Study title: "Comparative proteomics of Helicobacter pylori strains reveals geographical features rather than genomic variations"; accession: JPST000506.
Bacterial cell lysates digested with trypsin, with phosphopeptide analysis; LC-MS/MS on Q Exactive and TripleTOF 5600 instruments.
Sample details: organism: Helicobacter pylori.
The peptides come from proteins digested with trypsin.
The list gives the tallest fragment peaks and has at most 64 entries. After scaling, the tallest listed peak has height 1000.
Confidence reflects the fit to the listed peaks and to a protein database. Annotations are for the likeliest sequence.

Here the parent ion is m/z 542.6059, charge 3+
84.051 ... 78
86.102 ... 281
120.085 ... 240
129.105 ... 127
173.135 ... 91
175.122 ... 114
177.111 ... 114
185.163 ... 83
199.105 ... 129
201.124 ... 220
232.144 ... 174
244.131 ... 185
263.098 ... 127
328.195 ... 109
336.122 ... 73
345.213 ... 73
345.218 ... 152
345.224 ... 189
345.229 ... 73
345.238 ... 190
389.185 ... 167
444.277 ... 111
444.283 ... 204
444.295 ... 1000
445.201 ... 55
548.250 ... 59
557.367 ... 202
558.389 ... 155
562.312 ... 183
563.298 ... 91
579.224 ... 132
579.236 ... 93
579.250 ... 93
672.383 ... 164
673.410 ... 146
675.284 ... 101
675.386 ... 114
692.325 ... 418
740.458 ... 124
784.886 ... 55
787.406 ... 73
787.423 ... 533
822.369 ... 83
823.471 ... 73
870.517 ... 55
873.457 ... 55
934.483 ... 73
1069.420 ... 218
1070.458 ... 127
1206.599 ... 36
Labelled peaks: 175.122 -> y1 | 232.144 -> y2 | 244.131 -> b2 | 328.195 -> y3-NH3 | 345.224 -> y3 | 389.185 -> b3-H2O | 444.295 -> y4 | 557.367 -> y5 | 579.236 -> b5 | 692.325 -> b6 | 787.423 -> y7 | 934.483 -> y8
Best candidate: [Carbamidomethyl]-VSYGDLFDDIVLGR
Certainty: 0.70